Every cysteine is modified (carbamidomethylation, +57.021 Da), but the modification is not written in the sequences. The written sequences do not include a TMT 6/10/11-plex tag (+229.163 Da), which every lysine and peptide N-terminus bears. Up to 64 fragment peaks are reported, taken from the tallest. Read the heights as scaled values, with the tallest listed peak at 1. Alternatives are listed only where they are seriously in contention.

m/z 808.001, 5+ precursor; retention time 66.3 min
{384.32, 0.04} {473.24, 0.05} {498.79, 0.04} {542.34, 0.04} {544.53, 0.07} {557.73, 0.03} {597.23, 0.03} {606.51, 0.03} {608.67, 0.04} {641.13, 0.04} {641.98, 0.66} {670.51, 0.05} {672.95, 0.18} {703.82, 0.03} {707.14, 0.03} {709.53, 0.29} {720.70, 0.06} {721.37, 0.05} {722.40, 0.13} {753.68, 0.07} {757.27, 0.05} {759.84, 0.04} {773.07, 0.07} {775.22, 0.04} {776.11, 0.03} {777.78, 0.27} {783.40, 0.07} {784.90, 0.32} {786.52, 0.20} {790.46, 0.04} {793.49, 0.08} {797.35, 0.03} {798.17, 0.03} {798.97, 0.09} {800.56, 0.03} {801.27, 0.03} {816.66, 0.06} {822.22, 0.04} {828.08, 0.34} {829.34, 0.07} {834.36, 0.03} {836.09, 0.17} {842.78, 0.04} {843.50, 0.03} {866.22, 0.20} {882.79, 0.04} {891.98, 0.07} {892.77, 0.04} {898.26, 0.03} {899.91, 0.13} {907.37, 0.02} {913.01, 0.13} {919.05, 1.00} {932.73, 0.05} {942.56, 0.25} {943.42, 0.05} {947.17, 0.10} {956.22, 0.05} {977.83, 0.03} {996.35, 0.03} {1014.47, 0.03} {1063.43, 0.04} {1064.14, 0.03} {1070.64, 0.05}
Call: APETEAPASQAGTDEPEPEGTAVQVQENQDTRPK (prob. 90%)
Chemical formula: C163[13C]8H273N45[15N]2O65
Calculated monoisotopic mass: 4034.9711 Da
Matched intensity: 63%
Backbone bonds with an ion: 13 of 33
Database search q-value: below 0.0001
Protein: Melanoma-associated antigen D1 (Maged2, Q9ER67)
Location: 138-171
Taxon: Mus musculus
Stretches of unproven order: A1-E5, A6-Q10, P16-E17, P18-A22, Q26-R32, P33-K34
Fragment ions: y23^3 at 919.05 | b11^2 at 641.98 | y20^3 at 828.08 | y19^3 at 784.90 | y17^3 at 709.53 | y24^3 at 942.56 | y21^3 at 866.22 | y11^2 at 786.52 | y9^2 at 672.95 | y12^2 at 836.09 | y22^3 at 899.91 | y10^2 at 722.40 | b17-H2O^2 at 947.17 | b5 at 757.27 | y2 at 473.24

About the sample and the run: Species sampled: Mus musculus. Proteolysis was carried out with trypsin. Fragmentation = CID. MS2 resolution: low (0.5 m/z tolerance).